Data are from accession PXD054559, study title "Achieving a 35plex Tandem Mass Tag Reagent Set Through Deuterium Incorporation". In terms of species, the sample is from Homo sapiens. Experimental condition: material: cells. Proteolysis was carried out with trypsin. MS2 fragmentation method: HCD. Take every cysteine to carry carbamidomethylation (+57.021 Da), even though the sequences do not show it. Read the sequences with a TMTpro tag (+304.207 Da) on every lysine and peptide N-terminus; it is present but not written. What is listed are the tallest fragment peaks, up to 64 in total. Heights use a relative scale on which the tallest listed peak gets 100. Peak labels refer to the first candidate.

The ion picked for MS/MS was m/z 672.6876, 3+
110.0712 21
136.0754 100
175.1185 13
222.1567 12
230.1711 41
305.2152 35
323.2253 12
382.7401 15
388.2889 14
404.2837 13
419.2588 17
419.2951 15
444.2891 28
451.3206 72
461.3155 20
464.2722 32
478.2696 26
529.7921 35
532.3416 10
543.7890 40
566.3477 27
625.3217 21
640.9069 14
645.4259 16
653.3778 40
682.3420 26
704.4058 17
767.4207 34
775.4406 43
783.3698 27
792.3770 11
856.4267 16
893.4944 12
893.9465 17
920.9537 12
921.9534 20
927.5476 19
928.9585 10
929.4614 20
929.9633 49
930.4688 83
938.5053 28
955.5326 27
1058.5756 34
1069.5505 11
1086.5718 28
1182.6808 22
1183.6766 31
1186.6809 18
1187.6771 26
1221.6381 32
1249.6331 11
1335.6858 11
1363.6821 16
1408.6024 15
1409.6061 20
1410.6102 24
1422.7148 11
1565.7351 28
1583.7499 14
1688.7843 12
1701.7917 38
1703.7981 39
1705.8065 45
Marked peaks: 451.3206 (y1+); 566.3477 (y2+); 653.3778 (y3+); 767.4207 (y4+); 461.3155 (b1+); 955.5326 (b5+); 478.2696 (b5++); 1086.5718 (b6+); 543.7890 (b6++); 1249.6331 (b7+); 625.3217 (b7++); 1363.6821 (b8+); 682.3420 (b8++); 1565.7351 (b10+); 783.3698 (b10++); 704.4058 (b3-NH3+); 775.4406 (b4-NH3+); 938.5053 (b5-NH3+); 1069.5505 (b6-NH3+); 1058.5756 (a6+); 1221.6381 (a7+); 1335.6858 (a8+); 136.0754 (imm Y); 305.2152 (intact tag)
Possible sequences: {"RPYAYMYNSDK": "99%"}
Calculated mass: 2015.0432 Da; Precursor error: -1.1 ppm; Intensity explained: 46%; Backbone bonds with an ion: 7 of 10; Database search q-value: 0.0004; Protein: Kinesin-like protein KIF1A (KIF1A, Q12756); Protein positions: 1601-1611; Residues the ladder does not order: P2-Y5